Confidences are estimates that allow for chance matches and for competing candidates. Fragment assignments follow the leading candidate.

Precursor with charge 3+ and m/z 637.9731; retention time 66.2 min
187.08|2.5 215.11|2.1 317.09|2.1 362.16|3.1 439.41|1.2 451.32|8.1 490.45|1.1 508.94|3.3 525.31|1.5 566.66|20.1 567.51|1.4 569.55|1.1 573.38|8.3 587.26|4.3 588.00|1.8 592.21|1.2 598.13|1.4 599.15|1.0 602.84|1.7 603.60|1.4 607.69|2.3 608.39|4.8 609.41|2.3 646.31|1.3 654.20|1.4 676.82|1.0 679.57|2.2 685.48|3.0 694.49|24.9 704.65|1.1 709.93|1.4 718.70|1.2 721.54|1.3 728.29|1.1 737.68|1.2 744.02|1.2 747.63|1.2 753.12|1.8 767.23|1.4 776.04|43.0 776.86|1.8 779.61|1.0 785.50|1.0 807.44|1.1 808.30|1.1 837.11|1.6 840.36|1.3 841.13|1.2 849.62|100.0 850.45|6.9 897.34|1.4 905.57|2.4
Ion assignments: 451.32 = y_7++; 508.94 = y_8++; 573.38 = y_9++; 694.49 = y_11++; 776.04 = y_12++; 849.62 = y_13++; 566.66 = y_13+++; 215.11 = b_2; 362.16 = b_3; 685.48 = y_11-H2O++; 187.08 = a_2
Candidates, best first:
1. N[+0.9840]VFYELEDVRDIQDR | 98%
Mods: deamidation on N1; Theoretical neutral mass: 1910.9010 Da; Matched intensity: 76%; Bond coverage: 6 of 14; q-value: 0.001; Order not shown by the fragments: N1-V2, E5-L6, V9-R15

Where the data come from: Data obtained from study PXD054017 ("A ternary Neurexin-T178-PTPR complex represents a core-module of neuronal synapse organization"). Species listed for the study: Mus musculus and Rattus norvegicus. The sample: material: brain membrane fraction; treatment: affinity purification with anti-NRX1A; method: Orbitrap Elite, CID top10. Proteolysis: trypsin. The fragmentation method was CID. Fragment tolerance: 0.5 m/z.